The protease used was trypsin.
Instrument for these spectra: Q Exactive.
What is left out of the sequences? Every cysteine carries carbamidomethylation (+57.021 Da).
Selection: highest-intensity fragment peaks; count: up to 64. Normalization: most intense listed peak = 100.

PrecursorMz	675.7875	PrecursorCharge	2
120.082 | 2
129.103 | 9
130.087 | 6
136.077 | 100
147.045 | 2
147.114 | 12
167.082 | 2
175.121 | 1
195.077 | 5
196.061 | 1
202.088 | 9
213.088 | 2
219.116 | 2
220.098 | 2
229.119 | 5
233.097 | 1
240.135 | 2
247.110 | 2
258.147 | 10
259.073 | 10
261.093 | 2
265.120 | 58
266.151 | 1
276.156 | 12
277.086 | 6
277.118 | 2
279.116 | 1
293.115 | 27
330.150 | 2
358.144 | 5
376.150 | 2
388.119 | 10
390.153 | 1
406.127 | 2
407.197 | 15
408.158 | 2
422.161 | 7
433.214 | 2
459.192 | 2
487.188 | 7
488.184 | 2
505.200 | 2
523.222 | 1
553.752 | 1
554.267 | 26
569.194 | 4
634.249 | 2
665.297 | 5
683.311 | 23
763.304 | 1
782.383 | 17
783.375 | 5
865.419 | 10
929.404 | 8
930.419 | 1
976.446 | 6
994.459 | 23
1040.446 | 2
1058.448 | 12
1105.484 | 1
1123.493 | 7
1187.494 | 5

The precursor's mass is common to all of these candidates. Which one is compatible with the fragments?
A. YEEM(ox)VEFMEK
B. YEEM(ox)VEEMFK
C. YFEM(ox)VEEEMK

Candidate A: YEEM(ox)VEFMEK.

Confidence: 99%
Ions assigned: 120.082 -> imm. F; 129.103 -> y1-H2O+; 130.087 -> y1-NH3+; 136.077 -> imm. Y; 147.114 -> y1+; 219.116 -> internal M(ox)V-CO; 229.119 -> internal VE; 233.097 -> internal ME-CO; 247.110 -> internal M(ox)V; 258.147 -> y2-H2O+; 261.093 -> internal ME; 265.120 -> a2+; 276.156 -> y2+; 277.086 -> internal EM(ox); 277.118 -> internal EF; 279.116 -> internal FM; 293.115 -> b2+; 388.119 -> internal EEM(ox)-H2O; 390.153 -> internal EFM-H2O; 406.127 -> internal EEM(ox); 407.197 -> y3+; 408.158 -> internal EFM; 422.161 -> b3+; 505.200 -> internal EEM(ox)V; 523.222 -> internal M(ox)VEF; 554.267 -> y4+; 569.194 -> b4+; 665.297 -> y5-H2O+; 683.311 -> y5+; 782.383 -> y6+; 865.419 -> y7-CH4SO+; 929.404 -> y7+; 994.459 -> y8-CH4SO+; 1040.446 -> y8-H2O+; 1058.448 -> y8+; 1187.494 -> y9+